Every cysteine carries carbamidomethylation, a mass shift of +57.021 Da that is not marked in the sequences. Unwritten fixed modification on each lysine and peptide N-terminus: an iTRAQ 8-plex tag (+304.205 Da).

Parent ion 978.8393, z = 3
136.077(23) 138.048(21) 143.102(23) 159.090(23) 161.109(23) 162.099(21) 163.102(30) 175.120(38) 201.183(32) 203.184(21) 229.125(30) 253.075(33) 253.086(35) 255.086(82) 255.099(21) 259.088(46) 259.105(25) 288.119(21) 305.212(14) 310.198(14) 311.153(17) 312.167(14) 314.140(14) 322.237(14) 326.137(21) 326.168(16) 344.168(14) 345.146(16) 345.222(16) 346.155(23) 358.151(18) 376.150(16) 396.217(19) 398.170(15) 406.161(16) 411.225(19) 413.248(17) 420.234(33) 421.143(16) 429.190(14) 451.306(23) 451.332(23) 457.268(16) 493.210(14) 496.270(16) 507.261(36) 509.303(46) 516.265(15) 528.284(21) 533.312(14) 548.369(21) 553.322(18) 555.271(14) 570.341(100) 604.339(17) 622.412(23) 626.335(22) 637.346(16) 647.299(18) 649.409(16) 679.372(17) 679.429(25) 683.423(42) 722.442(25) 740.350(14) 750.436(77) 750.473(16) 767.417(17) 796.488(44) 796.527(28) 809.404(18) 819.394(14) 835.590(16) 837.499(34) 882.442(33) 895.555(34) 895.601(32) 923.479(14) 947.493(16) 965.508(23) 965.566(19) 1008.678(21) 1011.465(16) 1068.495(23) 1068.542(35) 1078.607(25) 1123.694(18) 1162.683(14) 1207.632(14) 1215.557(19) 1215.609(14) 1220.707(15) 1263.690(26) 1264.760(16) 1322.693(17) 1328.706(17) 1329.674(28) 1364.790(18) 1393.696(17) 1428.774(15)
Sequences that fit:
- GFLGASQLEDALTGM[+15.9949]DLVIIPAGVAR - 0.99
Calculated monoisotopic mass: 2933.5839 Da
Share of listed intensity explained: 34%
Bond coverage: 18 of 25
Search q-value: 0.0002
Source protein: Malate dehydrogenase (Ahy_B05g079758, A0A444ZAV9)
Organism: Arachis hypogaea
Measured neutral mass: 2933.496 Da
Residues the ladder does not order: G1-F2, L3-G4, T13-M15, P21-G23, V24-A25
Ions assigned: y6 at 570.341, b5 at 750.436, b2 at 509.303, y8 at 796.488, y7 at 683.423, y1 at 175.120, y9 at 895.555, b6 at 837.499, y2-NH3 at 229.125, b4 at 679.429, b8 at 1078.607, a5 at 722.442, b7 at 965.508, y10 at 1008.678, internal PAGVA at 396.217, y11 at 1123.694, y14-CH4SO at 1364.790, y6-NH3 at 553.322, b10 at 1322.693, b11 at 1393.696, internal TGM[+15.9949]D at 421.143, b7-H2O at 947.493, y3 at 345.222, internal M[+15.9949]DL at 376.150, y14 at 1428.774, tag ion at 305.212, internal LEDA at 429.190, b9 at 1207.632

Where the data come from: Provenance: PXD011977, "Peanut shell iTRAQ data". Material from Arachis hypogaea was analysed. Sample conditions: run type: fraction series; material: shell; extract: high-pH reversed-phase peptide fraction; itraq channels: mixed treatment conditions. Peptides were produced with trypsin as the protease. Spectra from TripleTOF 5600.